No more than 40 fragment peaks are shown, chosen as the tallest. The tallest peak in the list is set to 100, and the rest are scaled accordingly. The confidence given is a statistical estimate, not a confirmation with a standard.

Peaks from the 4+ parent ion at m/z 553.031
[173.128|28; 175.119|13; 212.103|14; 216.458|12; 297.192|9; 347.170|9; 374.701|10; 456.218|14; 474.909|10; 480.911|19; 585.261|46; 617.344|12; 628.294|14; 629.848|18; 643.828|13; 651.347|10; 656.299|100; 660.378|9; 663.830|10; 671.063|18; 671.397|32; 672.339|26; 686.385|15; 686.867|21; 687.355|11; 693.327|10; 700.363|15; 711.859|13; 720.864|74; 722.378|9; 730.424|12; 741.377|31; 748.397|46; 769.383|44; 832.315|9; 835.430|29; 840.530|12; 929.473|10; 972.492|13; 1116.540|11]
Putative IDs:
#1 RSPDEALPGGLGSHSPYALER (99%)
Modified residues: none | Source protein: Protein PRRC2B (Prrc2b, Q7TPM1) | Location: 792-812 | Protein's organism: Mus musculus | Observed mass: 2208.095 Da
Assigned peaks: y1 175.119, int(PGG) 212.103, y6++ 374.701, b4 456.218, y14+++ 480.911, b5 585.261, y12++ 643.828, y5 651.347, b6 656.299, y13-NH3++ 663.830, y13++ 672.339, y14-H2O++ 711.859, y14++ 720.864, y6 748.397, b7 769.383, y7 835.430, y8 972.492, y10 1116.540

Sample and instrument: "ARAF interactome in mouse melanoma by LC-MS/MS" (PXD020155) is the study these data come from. Sample from Mus musculus. Sample conditions: strain: NRAS-mutated mouse melanoma cells; material: cultured melanoma cells; medium: HAM F-12 with 10% fetal bovine serum; extract: anti-ARAF immunoprecipitation, on-bead tryptic digest. Digestion protease: trypsin. Fragment spectra were generated by HCD and measured on Q Exactive HF-X.